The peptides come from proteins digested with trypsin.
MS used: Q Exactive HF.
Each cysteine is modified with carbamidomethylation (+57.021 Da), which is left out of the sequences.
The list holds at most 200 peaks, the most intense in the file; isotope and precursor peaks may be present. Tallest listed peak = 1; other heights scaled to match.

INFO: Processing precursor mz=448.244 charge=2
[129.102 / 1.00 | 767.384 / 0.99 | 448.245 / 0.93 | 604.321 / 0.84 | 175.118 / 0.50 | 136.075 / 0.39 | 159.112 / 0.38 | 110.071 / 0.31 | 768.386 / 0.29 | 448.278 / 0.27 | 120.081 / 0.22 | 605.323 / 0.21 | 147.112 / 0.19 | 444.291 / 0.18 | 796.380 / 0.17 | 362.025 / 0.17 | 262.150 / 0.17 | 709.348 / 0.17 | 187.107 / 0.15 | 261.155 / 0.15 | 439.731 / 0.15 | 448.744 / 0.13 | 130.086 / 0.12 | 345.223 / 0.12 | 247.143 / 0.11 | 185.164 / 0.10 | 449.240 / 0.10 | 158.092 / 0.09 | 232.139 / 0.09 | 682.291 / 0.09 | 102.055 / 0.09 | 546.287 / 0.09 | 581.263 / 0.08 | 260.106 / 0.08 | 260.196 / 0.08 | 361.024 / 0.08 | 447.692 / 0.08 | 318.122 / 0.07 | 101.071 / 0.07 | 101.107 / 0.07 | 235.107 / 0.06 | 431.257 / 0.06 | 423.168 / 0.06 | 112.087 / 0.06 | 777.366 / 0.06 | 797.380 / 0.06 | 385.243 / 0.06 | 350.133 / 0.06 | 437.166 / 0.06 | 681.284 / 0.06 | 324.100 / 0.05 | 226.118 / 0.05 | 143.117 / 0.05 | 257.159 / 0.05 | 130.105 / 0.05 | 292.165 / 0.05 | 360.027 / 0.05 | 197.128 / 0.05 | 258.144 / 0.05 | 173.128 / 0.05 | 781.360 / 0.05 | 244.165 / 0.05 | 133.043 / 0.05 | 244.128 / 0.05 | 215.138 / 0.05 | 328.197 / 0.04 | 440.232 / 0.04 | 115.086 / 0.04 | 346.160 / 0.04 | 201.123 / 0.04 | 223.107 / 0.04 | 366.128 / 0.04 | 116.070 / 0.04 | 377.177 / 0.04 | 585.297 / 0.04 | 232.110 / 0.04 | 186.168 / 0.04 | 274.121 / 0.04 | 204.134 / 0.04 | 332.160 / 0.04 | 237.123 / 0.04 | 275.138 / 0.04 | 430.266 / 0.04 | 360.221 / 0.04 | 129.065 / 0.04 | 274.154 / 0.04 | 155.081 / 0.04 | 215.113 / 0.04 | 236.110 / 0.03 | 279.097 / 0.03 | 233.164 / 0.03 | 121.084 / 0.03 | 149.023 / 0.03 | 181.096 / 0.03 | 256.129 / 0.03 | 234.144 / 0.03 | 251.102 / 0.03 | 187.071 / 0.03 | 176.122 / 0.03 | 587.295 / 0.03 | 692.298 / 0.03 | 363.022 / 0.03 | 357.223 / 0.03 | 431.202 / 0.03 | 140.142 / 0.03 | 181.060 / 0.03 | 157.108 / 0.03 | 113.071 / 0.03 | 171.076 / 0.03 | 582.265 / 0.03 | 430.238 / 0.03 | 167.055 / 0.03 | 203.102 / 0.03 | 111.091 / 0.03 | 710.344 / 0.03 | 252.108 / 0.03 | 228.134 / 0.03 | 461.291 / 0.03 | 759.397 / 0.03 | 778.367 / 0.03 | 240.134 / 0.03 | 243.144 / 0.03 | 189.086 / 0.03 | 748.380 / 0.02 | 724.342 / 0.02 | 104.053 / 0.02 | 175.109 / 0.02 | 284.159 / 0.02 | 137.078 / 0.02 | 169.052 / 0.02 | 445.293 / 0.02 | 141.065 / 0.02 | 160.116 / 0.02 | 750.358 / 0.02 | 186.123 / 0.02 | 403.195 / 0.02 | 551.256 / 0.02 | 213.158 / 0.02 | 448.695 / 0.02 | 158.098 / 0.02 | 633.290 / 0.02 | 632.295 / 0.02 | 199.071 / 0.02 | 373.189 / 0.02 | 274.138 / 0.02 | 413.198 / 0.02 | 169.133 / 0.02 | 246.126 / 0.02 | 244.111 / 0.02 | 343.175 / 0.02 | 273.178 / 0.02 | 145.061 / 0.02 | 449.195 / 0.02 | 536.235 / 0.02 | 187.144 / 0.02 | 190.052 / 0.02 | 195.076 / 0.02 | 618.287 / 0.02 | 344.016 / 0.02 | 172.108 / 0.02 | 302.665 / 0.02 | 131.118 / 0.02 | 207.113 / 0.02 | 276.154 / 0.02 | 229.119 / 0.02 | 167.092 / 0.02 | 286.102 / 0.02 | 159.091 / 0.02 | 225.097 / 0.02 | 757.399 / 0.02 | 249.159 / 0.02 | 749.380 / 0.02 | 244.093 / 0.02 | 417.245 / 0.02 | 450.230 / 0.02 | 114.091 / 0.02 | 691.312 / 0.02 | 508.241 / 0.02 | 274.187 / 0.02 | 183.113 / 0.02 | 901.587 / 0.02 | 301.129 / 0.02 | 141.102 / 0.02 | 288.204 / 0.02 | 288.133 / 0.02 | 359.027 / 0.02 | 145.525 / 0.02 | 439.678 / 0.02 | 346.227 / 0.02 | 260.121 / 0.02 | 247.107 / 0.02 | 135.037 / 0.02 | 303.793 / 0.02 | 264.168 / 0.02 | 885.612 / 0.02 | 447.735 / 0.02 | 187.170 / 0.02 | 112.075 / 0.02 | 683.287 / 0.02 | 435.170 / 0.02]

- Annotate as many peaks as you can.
  * 767.384 = y6
* 448.245 = precursor²⁺
* 604.321 = y5
* 175.118 = y1
* 136.075 = imm(Y)
* 768.386 = y6 isotope
* 605.323 = y5 isotope
* 444.291 = y4
* 439.731 = precursor-NH3²⁺
* 448.744 = precursor²⁺ isotope
* 345.223 = y3
* 158.092 = y1-NH3
* 232.139 = y2
* 101.107 = a1
* 423.168 = int(YCV)
* 112.087 = imm(R-NH3)
* 292.165 = b2
* 133.043 = imm(C(cam))
* 328.197 = y3-NH3
* 440.232 = precursor-NH3²⁺ isotope
* 275.138 = b2-NH3
* 274.154 = b2-H2O
* 215.113 = y2-NH3
* 176.122 = y1 isotope
* 587.295 = y5-NH3
* 157.108 = y1-H2O
* 137.078 = imm(Y) isotope
* 445.293 = y4 isotope
* 750.358 = y6-NH3
* 373.189 = int(CVL)
* 302.665 = y5²⁺
* 346.227 = y3 isotope
* 264.168 = a2
* 435.170 = b3-NH3

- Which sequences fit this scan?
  {"KYCVLGR": "99%"}

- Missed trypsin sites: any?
  1 missed, following K1.

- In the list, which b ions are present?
  b2.

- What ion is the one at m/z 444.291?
  The peak at m/z 444.291 belongs to y4, i.e. the last 4 residues (VLGR), charge 1+.

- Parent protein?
  Large ribosomal subunit protein uL13 (LOC116306645, A0A6P8IZI8, Actinia tenebrosa), residues 134 to 140.